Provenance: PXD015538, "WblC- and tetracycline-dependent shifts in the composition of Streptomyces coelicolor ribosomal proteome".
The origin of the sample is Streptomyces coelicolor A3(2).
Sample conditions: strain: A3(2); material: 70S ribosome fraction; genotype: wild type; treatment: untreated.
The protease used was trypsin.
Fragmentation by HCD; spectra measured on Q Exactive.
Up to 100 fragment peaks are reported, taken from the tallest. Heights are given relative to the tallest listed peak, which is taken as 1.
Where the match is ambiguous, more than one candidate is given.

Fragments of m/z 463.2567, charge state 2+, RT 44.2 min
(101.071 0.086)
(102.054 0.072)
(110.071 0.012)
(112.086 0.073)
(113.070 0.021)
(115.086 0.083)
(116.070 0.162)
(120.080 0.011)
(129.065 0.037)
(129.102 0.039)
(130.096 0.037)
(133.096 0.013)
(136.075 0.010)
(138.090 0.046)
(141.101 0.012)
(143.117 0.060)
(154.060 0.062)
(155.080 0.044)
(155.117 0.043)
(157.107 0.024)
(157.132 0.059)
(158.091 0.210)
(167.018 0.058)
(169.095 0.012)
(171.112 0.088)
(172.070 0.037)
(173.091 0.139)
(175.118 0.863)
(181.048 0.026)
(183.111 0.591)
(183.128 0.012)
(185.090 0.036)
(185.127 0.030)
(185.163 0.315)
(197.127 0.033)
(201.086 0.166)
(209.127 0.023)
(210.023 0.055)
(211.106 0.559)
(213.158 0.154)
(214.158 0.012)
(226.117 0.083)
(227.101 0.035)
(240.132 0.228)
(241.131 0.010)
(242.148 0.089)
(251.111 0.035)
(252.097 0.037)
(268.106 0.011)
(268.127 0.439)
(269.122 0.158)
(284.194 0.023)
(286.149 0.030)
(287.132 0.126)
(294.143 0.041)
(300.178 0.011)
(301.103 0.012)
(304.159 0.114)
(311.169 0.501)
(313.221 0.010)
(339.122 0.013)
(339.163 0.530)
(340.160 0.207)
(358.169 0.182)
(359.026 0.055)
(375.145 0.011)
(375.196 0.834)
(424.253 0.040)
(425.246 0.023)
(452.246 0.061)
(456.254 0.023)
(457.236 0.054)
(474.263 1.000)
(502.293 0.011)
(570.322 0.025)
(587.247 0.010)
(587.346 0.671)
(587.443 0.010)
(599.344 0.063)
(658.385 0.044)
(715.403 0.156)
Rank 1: [Gln->pyro-Glu]-QVGALVAER
Match confidence: 0.99
Molecular formula: C40H68N12O13 | Mass error: -4.4 ppm | Matched intensity: 83% | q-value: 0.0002 | Protein: Large ribosomal subunit protein uL18 (rplR, P46788) | Location: 83-91 | Protein's organism: Streptomyces coelicolor | Residues the ladder does not order: Q1-V2
Peak labels:
| m/z | ion |
|---|---|
| 101.071 | imm Q |
| 102.054 | imm E |
| 112.086 | imm R-17 |
| 129.065 | internal GA |
| 143.117 | internal VA-28 |
| 157.107 | y1-18 |
| 157.132 | internal AL-28 |
| 158.091 | y1-17 |
| 171.112 | internal VA |
| 173.091 | internal AE-28 |
| 175.118 | y1 |
| 183.111 | a2 |
| 185.127 | internal AL |
| 185.163 | internal LV-28 |
| 201.086 | internal AE |
| 211.106 | b2 |
| 213.158 | internal LV |
| 240.132 | a3 |
| 242.148 | internal GAL |
| 268.127 | b3 |
| 284.194 | internal ALV |
| 286.149 | y2-18 |
| 287.132 | y2-17 |
| 304.159 | y2 |
| 311.169 | a4 |
| 339.163 | b4 |
| 358.169 | y3-17 |
| 375.196 | y3 |
| 424.253 | a5 |
| 452.246 | b5 |
| 456.254 | y4-18 |
| 457.236 | y4-17 |
| 474.263 | y4 |
| 570.322 | y5-17 |
| 587.346 | y5 |
| 658.385 | y6 |
| 715.403 | y7 |